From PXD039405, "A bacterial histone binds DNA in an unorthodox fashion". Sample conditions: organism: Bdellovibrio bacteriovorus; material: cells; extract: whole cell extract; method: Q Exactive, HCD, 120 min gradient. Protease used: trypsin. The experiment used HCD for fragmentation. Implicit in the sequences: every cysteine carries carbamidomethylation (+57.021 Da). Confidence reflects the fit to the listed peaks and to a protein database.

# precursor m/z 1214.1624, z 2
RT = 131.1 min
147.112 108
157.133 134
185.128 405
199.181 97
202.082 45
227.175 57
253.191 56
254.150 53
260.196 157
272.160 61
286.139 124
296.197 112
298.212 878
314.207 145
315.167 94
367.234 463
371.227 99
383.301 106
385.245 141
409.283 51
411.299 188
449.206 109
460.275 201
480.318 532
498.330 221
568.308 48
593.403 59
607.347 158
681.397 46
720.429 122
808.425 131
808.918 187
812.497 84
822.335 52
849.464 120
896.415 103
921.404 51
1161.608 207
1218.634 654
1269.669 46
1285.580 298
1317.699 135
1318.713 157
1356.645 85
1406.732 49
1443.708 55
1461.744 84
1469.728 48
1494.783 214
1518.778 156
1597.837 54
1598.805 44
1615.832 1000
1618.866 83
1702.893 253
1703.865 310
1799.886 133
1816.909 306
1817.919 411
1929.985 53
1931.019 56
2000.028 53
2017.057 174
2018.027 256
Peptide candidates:
1. AILISINSPGGSVGPSQELFAEIK [very strong, 98%]
Ion assignments: 147.11: y(1), 157.13: a(2), 185.13: b(2), 199.18: int(IL-CO), 202.08: int(NS), 227.18: int(IL), 254.15: int(VGP), 260.20: y(2), 296.20: int(LIS-H2O), 298.21: b(3), 314.21: int(LIS), 315.17: int(SIN), 371.23: y(3)-H2O, 383.30: a(4), 411.30: b(4), 460.28: y(4), 480.32: b(5)-H2O, 498.33: b(5), 593.40: b(6)-H2O, 607.35: y(5), 720.43: y(6), 808.43: y(16) 2+, 812.50: b(8), 849.46: y(7), 1161.61: y(10), 1218.63: y(11), 1317.70: y(12), 1318.71: y(12) 13C, 1461.74: y(14), 1518.78: y(15), 1597.84: y(16)-H2O, 1598.81: y(16)-NH3, 1615.83: y(16), 1702.89: y(17), 1799.89: y(18)-NH3, 1816.91: y(18), 1817.92: y(18) 13C, 1929.99: y(19), 2000.03: y(20)-NH3, 2017.06: y(20)